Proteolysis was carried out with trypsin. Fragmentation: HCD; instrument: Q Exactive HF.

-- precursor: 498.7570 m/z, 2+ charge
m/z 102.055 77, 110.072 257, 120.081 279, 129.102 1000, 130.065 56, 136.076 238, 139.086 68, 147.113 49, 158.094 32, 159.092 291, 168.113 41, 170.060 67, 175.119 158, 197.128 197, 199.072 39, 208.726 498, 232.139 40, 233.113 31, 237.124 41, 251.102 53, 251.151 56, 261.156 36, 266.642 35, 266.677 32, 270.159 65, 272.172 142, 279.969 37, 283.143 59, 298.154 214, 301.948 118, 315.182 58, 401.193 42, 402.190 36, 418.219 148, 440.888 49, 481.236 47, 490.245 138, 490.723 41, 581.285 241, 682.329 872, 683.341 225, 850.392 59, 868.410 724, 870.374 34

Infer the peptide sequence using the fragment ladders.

The neutral mass of the precursor (m/z 498.7570, 2+) is 995.499 Da.

Starting from water plus a proton (19.018), the y series reads from the C-terminus:
y1 175.119: +156.101 = R
y2 232.139: +57.020 = G
y3 418.219: +186.080 = W
y4 581.285: +163.066 = Y
y5 682.329: +101.044 = T
y6 868.410: +186.081 = W
Taking the last y ion from MH+ leaves 128.10 = K

The matching sequence is KWTYWGR, which has a calculated mass of 995.498 Da.

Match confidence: 0.99
Identified fragments: 175.119 = y1; 232.139 = y2; 418.219 = y3; 581.285 = y4; 682.329 = y5; 868.410 = y6; 315.182 = b2; 158.094 = y1-NH3; 401.193 = y3-NH3; 850.392 = y6-H2O; 298.154 = b2-NH3; 490.245 = prec-NH3 2+; 136.076 = Y immonium; 159.092 = W immonium